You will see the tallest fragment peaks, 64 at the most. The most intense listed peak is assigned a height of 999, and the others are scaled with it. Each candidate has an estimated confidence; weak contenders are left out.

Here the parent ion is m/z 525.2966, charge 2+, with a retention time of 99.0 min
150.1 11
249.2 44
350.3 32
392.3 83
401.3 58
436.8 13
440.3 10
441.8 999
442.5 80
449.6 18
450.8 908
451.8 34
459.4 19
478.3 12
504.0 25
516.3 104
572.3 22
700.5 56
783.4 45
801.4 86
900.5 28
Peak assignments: precursor-H2O(2+) 516.3, b7 801.4, b6 700.5, b7-H2O 783.4, y2 249.2, y3 350.3, b8 900.5, b4 572.3, y5 478.3, y1 150.1
Best candidate: [+229.1629]-SAALGATVM
Certainty: 0.90
Precursor mass error: -0.3 ppm
Bonds covered: 4 of 8
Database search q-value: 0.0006
Source protein: Membrane carrier 4 (PAPYR_9238, M4QWA2)
Species: Paratrimastix pyriformis
Specificity: one end was not made by the enzyme

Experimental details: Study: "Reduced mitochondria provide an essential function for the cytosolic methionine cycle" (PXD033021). The origin of the sample is Paratrimastix pyriformis. The sample: material: cells; tmt channels: differential centrifugation subcellular fractions (LOPIT). Proteins were digested with trypsin. Instrument: Orbitrap Fusion; fragmentation: CID. Fragment tolerance: 0.5 m/z.